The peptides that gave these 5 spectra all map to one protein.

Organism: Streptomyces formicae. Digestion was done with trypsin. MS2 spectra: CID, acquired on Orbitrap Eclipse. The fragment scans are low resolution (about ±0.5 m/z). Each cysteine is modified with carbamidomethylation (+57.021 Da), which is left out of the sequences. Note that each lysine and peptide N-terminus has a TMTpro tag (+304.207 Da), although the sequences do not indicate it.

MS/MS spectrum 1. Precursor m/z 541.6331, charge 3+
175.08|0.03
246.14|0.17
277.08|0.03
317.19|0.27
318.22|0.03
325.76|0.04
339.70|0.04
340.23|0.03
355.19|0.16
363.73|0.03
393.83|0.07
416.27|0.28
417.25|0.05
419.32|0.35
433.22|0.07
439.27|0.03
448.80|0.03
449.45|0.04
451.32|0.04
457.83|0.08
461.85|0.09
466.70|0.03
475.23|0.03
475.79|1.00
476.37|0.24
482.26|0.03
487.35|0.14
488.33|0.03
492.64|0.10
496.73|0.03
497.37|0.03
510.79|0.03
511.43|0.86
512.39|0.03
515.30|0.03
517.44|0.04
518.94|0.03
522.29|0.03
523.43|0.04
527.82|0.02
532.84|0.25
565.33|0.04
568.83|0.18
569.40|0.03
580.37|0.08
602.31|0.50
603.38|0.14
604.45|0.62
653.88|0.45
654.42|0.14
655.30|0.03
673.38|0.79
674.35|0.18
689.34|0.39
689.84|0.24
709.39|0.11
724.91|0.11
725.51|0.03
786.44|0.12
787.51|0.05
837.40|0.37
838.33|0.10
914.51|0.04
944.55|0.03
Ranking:
#1 QFEQIADAVAAR (prob. 99%)
Labelled peaks: y1+ (175.08); y2+ (246.14); y3+ (317.19); b3++ (355.19); y8++ (393.83); y4+ (416.27); y4+ M+1 (417.25); b4++ (419.32); b1+ (433.22); y9++ (457.83); b5++ (475.79); y5+ (487.35); y5+ M+1 (488.33); b6++ (511.43); y10++ (522.29); b7++ (568.83); b2+ (580.37); y6+ (602.31); y6+ M+1 (603.38); b8++ (604.45); b9++ (653.88); y7+ (673.38); y7+ M+1 (674.35); b10++ (689.34); b3+ (709.39); b11++ (724.91); y8+ (786.44); y8+ M+1 (787.51); b4+ (837.40); b4+ M+1 (838.33); y9+ (914.51)

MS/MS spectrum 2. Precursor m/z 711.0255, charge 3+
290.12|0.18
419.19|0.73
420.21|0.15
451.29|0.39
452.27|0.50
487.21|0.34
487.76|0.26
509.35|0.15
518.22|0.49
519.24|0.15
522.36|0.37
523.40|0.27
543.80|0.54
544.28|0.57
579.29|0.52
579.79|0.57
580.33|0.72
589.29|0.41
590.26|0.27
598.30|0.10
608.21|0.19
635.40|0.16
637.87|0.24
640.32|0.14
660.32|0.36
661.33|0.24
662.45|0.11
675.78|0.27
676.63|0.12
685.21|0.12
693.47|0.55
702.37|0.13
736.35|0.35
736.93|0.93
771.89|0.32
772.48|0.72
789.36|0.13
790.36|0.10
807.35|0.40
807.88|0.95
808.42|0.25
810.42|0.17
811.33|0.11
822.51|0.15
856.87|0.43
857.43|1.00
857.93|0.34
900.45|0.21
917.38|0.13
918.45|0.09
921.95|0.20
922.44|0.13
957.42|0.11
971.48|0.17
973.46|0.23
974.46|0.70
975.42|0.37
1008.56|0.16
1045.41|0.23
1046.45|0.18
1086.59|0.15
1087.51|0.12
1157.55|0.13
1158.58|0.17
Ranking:
#1 TFQEYLAGQEAAVEDR (prob. 99%)
Labelled peaks: y2+ (290.12); y3+ (419.19); y3+ M+1 (420.21); y9++ (487.76); y4+ (518.22); y4+ M+1 (519.24); y11++ (579.79); y5+ (589.29); y6+ (660.32); b10++ (736.35); b11++ (771.89); y7+ (789.36); b12++ (807.88); b4+ (810.42); b4+ M+1 (811.33); b13++ (857.43); y8-NH3+ (900.45); y8+ (917.38); y8+ M+1 (918.45); b14++ (921.95); y9-NH3+ (957.42); b5+ (973.46); y9+ (974.46); y9+ M+1 (975.42); y10+ (1045.41); y10+ M+1 (1046.45); b6+ (1086.59); b6+ M+1 (1087.51); b7+ (1157.55); y11+ (1158.58)

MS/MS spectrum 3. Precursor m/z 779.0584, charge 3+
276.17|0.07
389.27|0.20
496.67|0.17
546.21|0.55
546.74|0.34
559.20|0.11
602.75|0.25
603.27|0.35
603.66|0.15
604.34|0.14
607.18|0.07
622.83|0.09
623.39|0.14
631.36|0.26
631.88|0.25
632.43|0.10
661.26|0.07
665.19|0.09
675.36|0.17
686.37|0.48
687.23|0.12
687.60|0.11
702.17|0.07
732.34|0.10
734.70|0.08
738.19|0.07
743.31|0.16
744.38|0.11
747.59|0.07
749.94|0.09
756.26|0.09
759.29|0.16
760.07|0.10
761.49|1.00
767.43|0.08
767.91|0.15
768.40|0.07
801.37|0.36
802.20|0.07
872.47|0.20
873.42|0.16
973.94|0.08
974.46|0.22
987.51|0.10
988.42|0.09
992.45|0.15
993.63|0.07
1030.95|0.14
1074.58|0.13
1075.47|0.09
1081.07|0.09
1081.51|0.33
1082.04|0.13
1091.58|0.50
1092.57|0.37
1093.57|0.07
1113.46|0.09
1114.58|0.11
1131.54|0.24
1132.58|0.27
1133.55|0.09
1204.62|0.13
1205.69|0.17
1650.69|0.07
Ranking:
#1 ADLSDDAVLGSDADPAELTR (prob. 99%)
Labelled peaks: y2+ (276.17); y3+ (389.27); b8++ (546.21); y12++ (622.83); b10++ (631.36); y6+ (686.37); y6+ M+1 (687.23); b12++ (732.34); b13++ (767.91); y7+ (801.37); y7+ M+1 (802.20); y8+ (872.47); b17++ (973.94); y9+ (987.51); b7+ (992.45); b7+ M+1 (993.63); b18++ (1030.95); y10+ (1074.58); y10+ M+1 (1075.47); b19++ (1081.51); b8+ (1091.58); b8+ M+1 (1092.57); y11+ (1131.54); b9+ (1204.62)

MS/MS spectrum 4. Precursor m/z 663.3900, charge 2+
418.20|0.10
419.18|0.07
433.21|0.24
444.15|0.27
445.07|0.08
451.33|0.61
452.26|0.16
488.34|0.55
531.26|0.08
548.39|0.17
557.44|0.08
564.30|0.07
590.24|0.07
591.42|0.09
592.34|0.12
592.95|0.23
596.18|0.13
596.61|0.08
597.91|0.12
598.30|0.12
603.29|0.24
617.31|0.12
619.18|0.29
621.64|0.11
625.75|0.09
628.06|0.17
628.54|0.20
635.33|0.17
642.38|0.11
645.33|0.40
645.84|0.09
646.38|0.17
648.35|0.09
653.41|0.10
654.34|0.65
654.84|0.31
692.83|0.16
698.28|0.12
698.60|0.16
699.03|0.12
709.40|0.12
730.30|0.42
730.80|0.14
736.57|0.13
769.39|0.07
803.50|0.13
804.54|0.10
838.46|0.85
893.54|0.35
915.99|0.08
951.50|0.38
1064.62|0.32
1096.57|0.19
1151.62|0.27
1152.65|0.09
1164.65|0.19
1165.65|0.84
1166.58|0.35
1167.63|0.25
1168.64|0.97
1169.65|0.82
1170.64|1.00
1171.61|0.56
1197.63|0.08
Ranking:
#1 QYLELISR (prob. 99%)
Labelled peaks: b1+ (433.21); y4+ (488.34); b2+ (596.18); y5+ (617.31); precursor-H2O++ (654.34); b3+ (709.40); y6+ (730.30); b4+ (838.46); y7+ (893.54); b5+ (951.50); b6+ (1064.62); b7+ (1151.62); b7+ M+1 (1152.65)

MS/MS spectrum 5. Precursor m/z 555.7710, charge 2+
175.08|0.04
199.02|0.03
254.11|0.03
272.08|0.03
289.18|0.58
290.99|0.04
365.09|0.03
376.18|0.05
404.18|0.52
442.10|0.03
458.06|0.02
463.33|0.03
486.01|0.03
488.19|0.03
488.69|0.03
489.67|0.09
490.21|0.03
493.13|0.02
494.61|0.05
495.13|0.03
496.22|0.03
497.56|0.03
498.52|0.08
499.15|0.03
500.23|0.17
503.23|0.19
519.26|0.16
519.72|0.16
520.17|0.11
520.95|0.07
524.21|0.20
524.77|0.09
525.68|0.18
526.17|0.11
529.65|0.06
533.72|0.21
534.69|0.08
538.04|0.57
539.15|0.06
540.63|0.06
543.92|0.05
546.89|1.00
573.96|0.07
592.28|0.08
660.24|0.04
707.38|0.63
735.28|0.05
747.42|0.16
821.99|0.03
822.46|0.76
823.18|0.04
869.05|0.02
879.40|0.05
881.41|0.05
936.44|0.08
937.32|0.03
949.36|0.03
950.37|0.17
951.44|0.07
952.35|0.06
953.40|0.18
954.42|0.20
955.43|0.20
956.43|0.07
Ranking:
#1 ASEDDGGR (prob. 99%)
Labelled peaks: y1+ (175.08); y3-NH3+ (272.08); y3+ (289.18); b1+ (376.18); y4+ (404.18); b2+ (463.33); y5+ (519.26); precursor-H2O++ (546.89); b3+ (592.28); b4+ (707.38); y7+ (735.28); b5+ (822.46); b6+ (879.40); b7+ (936.44); b7+ M+1 (937.32)

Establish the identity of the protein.
NACHT domain-containing protein (KY5_5714c, A0A291QGJ9).

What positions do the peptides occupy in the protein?
QFEQIADAVAAR (56-67), ADLSDDAVLGSDADPAELTR (98-117), QYLELISR (204-211), ASEDDGGR (241-248), TFQEYLAGQEAAVEDR (611-626).

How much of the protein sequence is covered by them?
Together they cover 64 out of 1015 residues (6%).